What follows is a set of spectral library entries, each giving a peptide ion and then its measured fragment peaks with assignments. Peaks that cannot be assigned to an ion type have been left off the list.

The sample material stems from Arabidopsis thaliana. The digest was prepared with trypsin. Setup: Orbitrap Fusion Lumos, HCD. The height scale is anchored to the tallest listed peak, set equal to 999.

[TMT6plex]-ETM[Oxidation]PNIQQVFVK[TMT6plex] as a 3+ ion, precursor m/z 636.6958
120.081	98	imm(F)
212.103	266	internal-PN
230.171	273	cleaved tag
257.125	103	internal-QQ
376.276	680	y1
460.261	110	b2
475.345	518	y2
543.297	90	b3-CH4SO
607.297	971	b3
622.413	999	y3
721.482	380	y4
754.393	161	b5-CH4SO
818.391	379	b5
832.513	102	y5-NH3
849.539	288	y5
867.475	102	b6-CH4SO
903.481	118	a6
931.475	239	b6
1059.533	154	b7
Match confidence: 99%

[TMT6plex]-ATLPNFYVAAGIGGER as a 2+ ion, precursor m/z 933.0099
175.119	176	y1
230.170	318	cleaved tag
273.212	105	a1
301.207	225	b1
374.261	74	a2
401.178	55	y4-NH3
402.255	501	b2
418.206	57	y4
487.345	169	a3
497.329	59	b3-H2O
515.339	454	b3
659.348	71	y7
726.436	96	b5
730.386	90	y8
829.452	64	y9
845.505	57	a6
873.504	108	b6
924.008	106	parent-H2O++
992.518	141	y10
1036.570	83	b7
1135.633	75	b8
1139.592	59	y11
1206.674	69	b9
1253.625	81	y12
1350.680	999	y13
1463.763	141	y14
1564.810	192	y15
Match confidence: 99%